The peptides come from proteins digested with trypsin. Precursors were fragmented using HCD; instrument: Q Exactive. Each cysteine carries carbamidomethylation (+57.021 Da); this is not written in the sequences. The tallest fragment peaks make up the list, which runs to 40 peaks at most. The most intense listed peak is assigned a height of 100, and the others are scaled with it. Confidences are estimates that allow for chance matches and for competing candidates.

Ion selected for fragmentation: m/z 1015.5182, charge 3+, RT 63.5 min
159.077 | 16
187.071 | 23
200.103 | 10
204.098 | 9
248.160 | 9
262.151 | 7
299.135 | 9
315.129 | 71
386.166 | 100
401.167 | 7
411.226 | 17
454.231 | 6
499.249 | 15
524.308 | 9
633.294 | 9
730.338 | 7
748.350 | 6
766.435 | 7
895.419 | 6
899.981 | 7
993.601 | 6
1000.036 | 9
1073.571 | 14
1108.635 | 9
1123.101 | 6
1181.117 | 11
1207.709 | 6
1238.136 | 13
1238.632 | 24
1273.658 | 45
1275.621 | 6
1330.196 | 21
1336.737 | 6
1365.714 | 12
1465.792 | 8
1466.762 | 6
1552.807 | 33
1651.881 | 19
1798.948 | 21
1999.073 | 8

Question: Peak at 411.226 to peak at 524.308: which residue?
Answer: Between the peaks lies a gap of 113.082, matching leucine or isoleucine (L/I), for which the residue mass is 113.084.

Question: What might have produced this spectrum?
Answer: DAQAIADDVFSLFVSEEVDKVELLYTK [0.99]

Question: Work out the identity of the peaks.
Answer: 159.08 = a2+; 187.07 = b2+; 200.10 = AQ internal; 248.16 = y2+; 315.13 = b3+; 386.17 = b4+; 401.17 = ADDV internal; 411.23 = y3+; 499.25 = b5+; 524.31 = y4+; 766.44 = y6+; 899.98 = y15++; 993.60 = y8+; 1000.04 = y17++; 1073.57 = y18++; 1108.64 = y9+; 1123.10 = y19++; 1207.71 = y10+; 1238.14 = y21++; 1238.63 = y21++ isotope; 1273.66 = y22++; 1330.20 = y23++; 1336.74 = y11+; 1365.71 = y24++; 1465.79 = y12+; 1552.81 = y13+; 1651.88 = y14+; 1798.95 = y15+; 1999.07 = y17+

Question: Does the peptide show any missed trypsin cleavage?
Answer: 1: after K20.

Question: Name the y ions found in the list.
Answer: y2, y3, y4, y6, y8, y9, y10, y11, y12, y13, y14, y15, y17, y18, y19, y21, y22, y23 and y24.

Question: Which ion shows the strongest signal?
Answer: The peak at m/z 386.166 is assigned to b4+, which represents the first 4 residues (DAQA), charge 1+.

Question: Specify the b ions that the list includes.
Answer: b2, b3, b4 and b5.